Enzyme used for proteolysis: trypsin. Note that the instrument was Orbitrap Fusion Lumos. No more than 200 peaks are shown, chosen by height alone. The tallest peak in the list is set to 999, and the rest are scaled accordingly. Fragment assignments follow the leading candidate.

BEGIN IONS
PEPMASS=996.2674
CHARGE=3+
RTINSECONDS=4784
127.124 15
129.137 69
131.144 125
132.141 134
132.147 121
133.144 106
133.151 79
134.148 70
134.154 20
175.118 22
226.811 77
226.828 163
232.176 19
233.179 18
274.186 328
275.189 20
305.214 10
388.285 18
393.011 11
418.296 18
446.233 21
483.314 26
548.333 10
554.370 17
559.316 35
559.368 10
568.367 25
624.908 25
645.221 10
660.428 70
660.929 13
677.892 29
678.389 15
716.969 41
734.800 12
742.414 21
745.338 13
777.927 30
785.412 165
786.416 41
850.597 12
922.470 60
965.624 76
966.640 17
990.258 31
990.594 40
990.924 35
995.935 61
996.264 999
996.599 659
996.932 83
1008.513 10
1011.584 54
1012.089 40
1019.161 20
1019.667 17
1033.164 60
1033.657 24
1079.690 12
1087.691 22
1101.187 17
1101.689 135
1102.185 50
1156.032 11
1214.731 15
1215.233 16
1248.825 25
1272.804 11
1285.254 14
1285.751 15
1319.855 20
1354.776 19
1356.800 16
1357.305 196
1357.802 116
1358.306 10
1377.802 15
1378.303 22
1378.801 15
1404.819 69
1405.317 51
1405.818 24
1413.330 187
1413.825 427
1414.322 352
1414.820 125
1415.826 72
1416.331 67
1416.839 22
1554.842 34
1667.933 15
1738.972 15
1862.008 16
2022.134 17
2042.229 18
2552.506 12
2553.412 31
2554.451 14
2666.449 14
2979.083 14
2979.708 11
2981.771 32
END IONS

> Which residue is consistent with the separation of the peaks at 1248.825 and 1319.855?
The step is 71.030; alanine (A) has residue mass 71.037 and matches it.

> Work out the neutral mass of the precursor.
Result 2985.780 Da; calc: (m/z − 1.00728) × 3.

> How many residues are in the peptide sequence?
Residues: 19.

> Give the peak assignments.
  175.118 y1 +R
  274.186 y2 +V
  446.233 y4 +GD
  559.316 y5 +I
  785.412 y7 +PE
  922.470 y8 +H
  1354.776 y9 +K[TMTpro]
  677.892 y9 2+
  742.414 y10 2+ +E
  1554.842 y11 +A
  777.927 y11 2+
  1667.933 y12 +I
  1738.972 y13 +A
  2022.134 y16 +GLL
  1011.584 y16 2+
  1285.254 y18 2+ +K[TMTpro]D
  418.296 b1 +[TMTpro]-L
  850.597 b2 +K[TMTpro]
  965.624 b3 +D
  483.314 b3 2+
  568.367 b5 2+ +GL
  1248.825 b6 +L
  624.908 b6 2+
  1319.855 b7 +A
  660.428 b7 2+
  716.969 b8 2+ +I
  1033.164 b11 2+ +AEK[TMTpro]
  1101.689 b12 2+ +H
  1214.731 b14 2+ +PE
  1357.305 b17 2+ +IGD
  559.368 b5-H2O 2+
  990.258 prec-H2O 3+
  996.264 prec 3+
  548.333 internal K[TMTpro]D
  305.214 intact tag
  127.124 reporter ion
  129.137 reporter ion
  131.144 reporter ion
  132.141 reporter ion
  132.147 reporter ion
  133.144 reporter ion
  133.151 reporter ion
  134.148 reporter ion
  134.154 reporter ion
  275.189 y2 13C
  660.929 b7 2+ 13C
  678.389 y9 2+ 13C
  786.416 y7 13C
  990.594 prec-H2O 3+ 13C
  990.924 prec-H2O 3+ 13C2
  996.599 prec 3+ 13C
  996.932 prec 3+ 13C2
  1012.089 y16 2+ 13C
  1033.657 b11 2+ 13C
  1102.185 b12 2+ 13C
  1215.233 b14 2+ 13C
  1285.751 y18 2+ 13C
  1357.802 b17 2+ 13C
  1358.306 b17 2+ 13C2

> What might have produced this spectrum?
[TMTpro]-LK[TMTpro]DGLLAIAEK[TMTpro]HPEIGDVR 99%

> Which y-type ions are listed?
y1, y2, y4, y5, y7, y8, y9, y10, y11, y12, y13, y16 and y18.